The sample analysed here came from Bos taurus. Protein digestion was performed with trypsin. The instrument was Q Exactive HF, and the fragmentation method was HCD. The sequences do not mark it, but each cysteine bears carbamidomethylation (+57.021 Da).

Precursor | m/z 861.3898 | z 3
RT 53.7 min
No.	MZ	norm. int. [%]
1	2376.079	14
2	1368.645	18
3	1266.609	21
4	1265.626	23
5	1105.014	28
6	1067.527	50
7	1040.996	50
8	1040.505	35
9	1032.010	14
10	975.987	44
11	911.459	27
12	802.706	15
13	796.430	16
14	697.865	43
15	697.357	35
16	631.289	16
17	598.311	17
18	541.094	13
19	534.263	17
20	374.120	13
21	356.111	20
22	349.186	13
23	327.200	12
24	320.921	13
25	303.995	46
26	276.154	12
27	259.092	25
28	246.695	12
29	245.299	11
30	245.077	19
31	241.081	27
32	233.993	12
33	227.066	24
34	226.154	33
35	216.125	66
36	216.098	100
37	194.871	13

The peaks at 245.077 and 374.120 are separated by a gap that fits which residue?
The gap amounts to 129.043; the matching residue is glutamate (E) at residue mass 129.043.

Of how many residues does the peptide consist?
The peptide has 22 residues.

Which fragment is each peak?
y9	1067.53
y17²⁺	975.99
y12²⁺+i	697.87
y18²⁺	1040.51
y12²⁺	697.36
y19²⁺	1105.01
y16²⁺	911.46
b2-H2O	227.07
b3-H2O	356.11
b2	245.08
y9²⁺	534.26
y10²⁺	598.31
y14²⁺	796.43
y5	631.29
b3	374.12
TPK internal	327.20
y2	276.15

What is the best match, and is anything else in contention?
{"EDEEEEDDVVTPKPPIEPEEEK": "firm, 99%"}

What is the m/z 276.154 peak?
m/z 276.154 is y2: the last 2 residues (EK), charge 1+.